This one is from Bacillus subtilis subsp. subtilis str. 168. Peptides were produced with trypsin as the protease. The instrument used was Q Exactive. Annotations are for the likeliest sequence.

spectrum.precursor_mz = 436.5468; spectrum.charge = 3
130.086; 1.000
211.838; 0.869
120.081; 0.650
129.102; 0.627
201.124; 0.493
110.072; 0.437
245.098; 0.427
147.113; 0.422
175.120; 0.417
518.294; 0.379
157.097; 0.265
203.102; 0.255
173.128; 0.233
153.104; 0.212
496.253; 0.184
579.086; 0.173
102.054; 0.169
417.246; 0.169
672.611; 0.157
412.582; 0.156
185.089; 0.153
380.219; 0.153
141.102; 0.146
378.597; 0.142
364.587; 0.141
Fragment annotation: {"imm. E": 102.054, "y1": 175.120, "b2-H2O": 185.089, "b2": 203.102, "y3": 417.246, "y4": 518.294}
Ranked matches: {"TTPM[Oxidation]ANASTIER": "90%"}
Modified residues: oxidation on M4; Mass error: -0.1 ppm; Bond coverage: 4 of 11; From protein: Large ribosomal subunit protein uL13 (rplM, P70974); Position in protein: 3-14; Species: Bacillus subtilis; Stretches of unproven order: P3-S8, I10-E11